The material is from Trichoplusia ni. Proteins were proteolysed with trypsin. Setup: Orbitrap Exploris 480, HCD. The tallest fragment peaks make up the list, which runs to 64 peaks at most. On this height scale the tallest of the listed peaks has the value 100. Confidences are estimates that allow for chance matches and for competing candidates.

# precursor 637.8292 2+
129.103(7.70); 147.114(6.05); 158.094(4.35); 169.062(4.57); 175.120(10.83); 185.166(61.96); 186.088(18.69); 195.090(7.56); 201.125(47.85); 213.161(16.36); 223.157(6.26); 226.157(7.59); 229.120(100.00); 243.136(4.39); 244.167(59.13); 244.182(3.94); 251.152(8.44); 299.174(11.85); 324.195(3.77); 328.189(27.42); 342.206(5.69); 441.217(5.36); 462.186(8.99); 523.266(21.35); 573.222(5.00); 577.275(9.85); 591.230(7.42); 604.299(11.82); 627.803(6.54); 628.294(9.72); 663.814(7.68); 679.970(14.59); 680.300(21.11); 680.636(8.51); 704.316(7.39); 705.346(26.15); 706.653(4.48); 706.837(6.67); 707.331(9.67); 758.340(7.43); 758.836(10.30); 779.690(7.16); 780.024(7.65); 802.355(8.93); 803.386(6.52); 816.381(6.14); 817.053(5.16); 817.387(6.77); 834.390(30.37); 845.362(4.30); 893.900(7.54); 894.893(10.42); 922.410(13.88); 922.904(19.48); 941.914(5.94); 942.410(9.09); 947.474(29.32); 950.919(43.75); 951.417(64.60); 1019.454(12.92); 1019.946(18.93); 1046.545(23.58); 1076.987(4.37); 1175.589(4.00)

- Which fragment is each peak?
  147.114 is y1 +K, 244.167 is y2 +P, 604.299 is y6, 705.346 is y7 +T, 834.390 is y8 +E, 947.474 is y9 +L, 1046.545 is y10 +V, 1175.589 is y11 +E, 229.120 is b2 +VE, 328.189 is b3 +V, 129.103 is y1-H2O, 226.157 is y2-H2O, 816.381 is y8-H2O, 201.125 is a2, 324.195 is int(EVL-H2O), 342.206 is int(EVL)

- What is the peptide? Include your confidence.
  VEVLETGTSDPK, probability 99%

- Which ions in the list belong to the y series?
  y1, y2, y6, y7, y8, y9, y10 and y11.